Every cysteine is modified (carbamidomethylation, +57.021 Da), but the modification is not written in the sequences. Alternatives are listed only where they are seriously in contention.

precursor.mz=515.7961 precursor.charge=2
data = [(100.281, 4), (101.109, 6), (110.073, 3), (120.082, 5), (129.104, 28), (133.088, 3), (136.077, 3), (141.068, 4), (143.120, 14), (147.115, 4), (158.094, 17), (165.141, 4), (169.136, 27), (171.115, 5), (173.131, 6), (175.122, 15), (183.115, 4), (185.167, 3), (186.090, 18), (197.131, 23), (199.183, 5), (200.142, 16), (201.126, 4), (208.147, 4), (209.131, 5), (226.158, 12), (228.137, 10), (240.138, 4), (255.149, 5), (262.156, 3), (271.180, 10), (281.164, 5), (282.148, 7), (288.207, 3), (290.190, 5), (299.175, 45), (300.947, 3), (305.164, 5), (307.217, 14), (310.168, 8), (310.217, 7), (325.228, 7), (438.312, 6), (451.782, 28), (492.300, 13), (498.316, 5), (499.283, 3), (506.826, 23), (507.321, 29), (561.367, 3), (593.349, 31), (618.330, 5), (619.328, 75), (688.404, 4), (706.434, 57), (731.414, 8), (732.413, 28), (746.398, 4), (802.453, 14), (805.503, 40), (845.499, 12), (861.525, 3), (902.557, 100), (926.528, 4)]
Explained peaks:
136.077,immonium Y
158.094,a2
175.122,y1
186.090,b2
255.149,y2-NH3
271.180,a3
281.164,b3-H2O
282.148,b3-NH3
299.175,b3
310.168,y5^2
619.328,y5
732.413,y6
845.499,y7
Putative IDs: {"NALLPYSPR": "99%"}
Modifications: none; Molecular formula: C47H75N13O13; Mass error: +16.4 ppm; Intensity explained: 28%; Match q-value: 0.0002; Protein: ATP-dependent Clp protease ATP-binding subunit (RAK27_12115, A0AAW9JXQ5); Location: 78-86; Species: Carnobacterium maltaromaticum; Observed mass: 1029.578 Da; Residues whose order the peaks leave open: N1-A2, P5-P8

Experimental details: Enzymatic digestion was performed using trypsin. Which instrument and fragmentation? Q Exactive HF-X and HCD.